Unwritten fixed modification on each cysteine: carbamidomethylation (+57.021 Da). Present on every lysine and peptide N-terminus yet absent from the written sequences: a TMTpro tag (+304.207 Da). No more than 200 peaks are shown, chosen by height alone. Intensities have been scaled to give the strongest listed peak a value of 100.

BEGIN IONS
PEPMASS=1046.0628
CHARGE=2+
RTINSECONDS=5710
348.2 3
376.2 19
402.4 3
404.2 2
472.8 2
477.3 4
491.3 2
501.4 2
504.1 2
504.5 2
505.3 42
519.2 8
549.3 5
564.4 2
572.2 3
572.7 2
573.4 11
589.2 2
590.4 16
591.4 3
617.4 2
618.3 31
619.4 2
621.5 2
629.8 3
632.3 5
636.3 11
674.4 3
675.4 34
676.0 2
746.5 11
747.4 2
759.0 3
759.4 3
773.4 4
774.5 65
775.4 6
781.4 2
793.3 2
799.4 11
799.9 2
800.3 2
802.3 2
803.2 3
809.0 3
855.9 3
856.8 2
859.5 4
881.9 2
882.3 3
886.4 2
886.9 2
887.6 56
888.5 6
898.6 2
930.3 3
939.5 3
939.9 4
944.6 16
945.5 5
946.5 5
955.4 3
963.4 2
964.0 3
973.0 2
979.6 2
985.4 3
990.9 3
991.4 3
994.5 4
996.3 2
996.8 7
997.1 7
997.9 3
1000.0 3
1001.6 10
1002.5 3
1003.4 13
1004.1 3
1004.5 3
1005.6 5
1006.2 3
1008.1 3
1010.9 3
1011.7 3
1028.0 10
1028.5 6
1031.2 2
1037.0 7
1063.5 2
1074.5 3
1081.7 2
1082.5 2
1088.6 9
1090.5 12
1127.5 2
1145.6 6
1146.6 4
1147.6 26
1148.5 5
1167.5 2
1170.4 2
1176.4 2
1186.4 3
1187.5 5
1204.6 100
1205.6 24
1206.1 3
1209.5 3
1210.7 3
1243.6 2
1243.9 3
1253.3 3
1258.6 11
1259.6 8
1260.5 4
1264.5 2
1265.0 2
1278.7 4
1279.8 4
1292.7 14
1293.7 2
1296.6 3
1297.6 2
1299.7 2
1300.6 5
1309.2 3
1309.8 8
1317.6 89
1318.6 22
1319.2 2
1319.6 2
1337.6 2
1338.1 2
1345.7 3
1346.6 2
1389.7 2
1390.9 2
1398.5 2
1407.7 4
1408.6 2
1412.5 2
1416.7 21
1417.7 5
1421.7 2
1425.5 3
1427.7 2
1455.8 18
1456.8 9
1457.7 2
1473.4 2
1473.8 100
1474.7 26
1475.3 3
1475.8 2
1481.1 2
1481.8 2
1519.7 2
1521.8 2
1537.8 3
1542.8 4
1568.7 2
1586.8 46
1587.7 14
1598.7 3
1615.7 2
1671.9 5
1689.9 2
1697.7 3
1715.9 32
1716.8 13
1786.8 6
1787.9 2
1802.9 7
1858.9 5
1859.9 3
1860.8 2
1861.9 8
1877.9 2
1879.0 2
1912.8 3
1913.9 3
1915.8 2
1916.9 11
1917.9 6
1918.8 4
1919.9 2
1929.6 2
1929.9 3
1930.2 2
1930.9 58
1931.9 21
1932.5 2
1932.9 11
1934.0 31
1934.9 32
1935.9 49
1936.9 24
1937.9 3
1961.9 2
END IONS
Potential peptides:
1. AEIGVIGGSGFYSFLNR (0.99)
Modifications: only the fixed ones
Molecular formula: C90[13C]7H148N22[15N]2O27
Calculated mass: 2090.1121 Da
Precursor error: -0.5 ppm
Bond coverage: 16 of 16
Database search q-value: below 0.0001
Organism: Streptomyces formicae
Residues whose order the peaks leave open: none
Fragment matches: 348.2 is a1, 376.2 is b1, 402.4 is y3, 477.3 is a2, 505.3 is b2, 549.3 is y4, 590.4 is a3, 618.3 is b3, 636.3 is y5, 675.4 is b4, 746.5 is a5, 774.5 is b5, 775.4 is b5 13C, 799.4 is y6, 859.5 is a6, 887.6 is b6, 888.5 is b6 13C, 944.6 is b7, 945.5 is b7 13C, 946.5 is y7, 1001.6 is b8, 1002.5 is b8 13C, 1003.4 is y8, 1088.6 is b9, 1090.5 is y9, 1145.6 is b10, 1146.6 is b10 13C, 1147.6 is y10, 1148.5 is y10 13C, 1187.5 is y11-NH3, 1204.6 is y11, 1205.6 is y11 13C, 1292.7 is b11, 1293.7 is b11 13C, 1300.6 is y12-NH3, 1317.6 is y12, 1318.6 is y12 13C, 1416.7 is y13, 1417.7 is y13 13C, 1455.8 is b12, 1456.8 is b12 13C, 1473.8 is y14, 1474.7 is y14 13C, 1542.8 is b13, 1586.8 is y15, 1587.7 is y15 13C, 1671.9 is b14-H2O, 1689.9 is b14, 1715.9 is y16, 1716.8 is y16 13C, 1802.9 is b15, 1916.9 is b16, 1917.9 is b16 13C

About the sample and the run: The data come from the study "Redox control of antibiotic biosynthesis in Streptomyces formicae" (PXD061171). Species: Streptomyces formicae. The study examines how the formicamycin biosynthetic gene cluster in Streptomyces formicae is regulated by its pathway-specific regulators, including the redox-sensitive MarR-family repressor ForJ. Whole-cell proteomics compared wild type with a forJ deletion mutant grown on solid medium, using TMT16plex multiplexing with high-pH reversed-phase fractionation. Sample conditions: material: whole-cell biomass; medium: SFM agar; time: 5 days growth. The digestion used trypsin. For these measurements the instrument was Orbitrap Eclipse and fragmentation was done by CID. Low-resolution MS/MS; allow 0.5 m/z on fragment masses.